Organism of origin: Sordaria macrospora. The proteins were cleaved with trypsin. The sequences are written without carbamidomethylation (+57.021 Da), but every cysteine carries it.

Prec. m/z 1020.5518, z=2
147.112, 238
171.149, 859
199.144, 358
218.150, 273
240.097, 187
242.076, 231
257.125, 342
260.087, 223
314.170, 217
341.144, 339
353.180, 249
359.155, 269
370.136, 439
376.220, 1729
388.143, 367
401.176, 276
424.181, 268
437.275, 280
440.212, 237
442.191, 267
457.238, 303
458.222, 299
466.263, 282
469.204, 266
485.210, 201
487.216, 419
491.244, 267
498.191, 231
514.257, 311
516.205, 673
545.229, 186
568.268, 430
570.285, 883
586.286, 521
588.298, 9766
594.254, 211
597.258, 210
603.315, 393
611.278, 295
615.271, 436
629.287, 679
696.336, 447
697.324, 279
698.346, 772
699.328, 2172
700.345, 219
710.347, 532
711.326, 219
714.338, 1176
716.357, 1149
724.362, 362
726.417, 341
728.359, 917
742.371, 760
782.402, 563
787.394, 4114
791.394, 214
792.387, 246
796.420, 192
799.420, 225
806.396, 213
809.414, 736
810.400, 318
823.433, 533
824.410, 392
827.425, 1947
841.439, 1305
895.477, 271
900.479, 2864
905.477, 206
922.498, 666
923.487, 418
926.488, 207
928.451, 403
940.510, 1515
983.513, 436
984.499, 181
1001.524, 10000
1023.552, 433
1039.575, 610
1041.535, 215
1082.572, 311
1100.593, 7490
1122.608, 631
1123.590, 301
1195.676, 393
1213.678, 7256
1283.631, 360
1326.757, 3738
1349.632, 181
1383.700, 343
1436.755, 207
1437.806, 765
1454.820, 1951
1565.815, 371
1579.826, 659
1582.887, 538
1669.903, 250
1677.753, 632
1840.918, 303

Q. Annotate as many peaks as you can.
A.
y1 +K	147.11
y2 +A	218.15
y4 +GT	376.22
y5 +D	491.24
y6 +P	588.30
y7 +Q	716.36
y8 +A	787.39
y9 +L	900.48
y10 +T	1001.52
y11 +V	1100.59
y12 +L	1213.68
y13 +L	1326.76
y14 +Q	1454.82
y15 +Q	1582.89
y16 +S	1669.90
b2 +VV	199.14
b3 +D	314.17
b5 +GS	458.22
b6 +Q	586.29
b7 +Q	714.34
b8 +L	827.43
b9 +L	940.51
b10 +V	1039.58
y6-H2O	570.29
y7-H2O	698.35
y7-NH3	699.33
y10-H2O	983.51
y10-NH3	984.50
y11-H2O	1082.57
y12-H2O	1195.68
y14-NH3	1437.81
b4-H2O	353.18
b5-H2O	440.21
b6-H2O	568.27
b7-H2O	696.34
b8-H2O	809.41
b8-NH3	810.40
b9-H2O	922.50
b9-NH3	923.49
b11-H2O	1122.61
b11-NH3	1123.59
a2	171.15
int(DGS-H2O)	242.08
int(QQ)	257.13
int(DGS)	260.09
int(QPD)	341.14
int(VDGS)	359.16
int(DGSQ)	388.14
int(GSQQ)	401.18
int(PDGTA)	442.19
int(SQQL)	457.24

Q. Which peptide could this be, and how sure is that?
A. VVDGSQQLLVTLAQPDGTAK (99%)

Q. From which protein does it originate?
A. TauD/TfdA-like domain-containing protein (SMACR_05898, A0A8S9A128), residues 644 to 663.

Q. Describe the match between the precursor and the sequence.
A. The theoretical m/z is 1020.5522, which gives an error of -0.4 ppm.

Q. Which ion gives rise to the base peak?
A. The m/z 1001.524 peak is y10, meaning the last 10 residues (TLAQPDGTAK), charge 1+.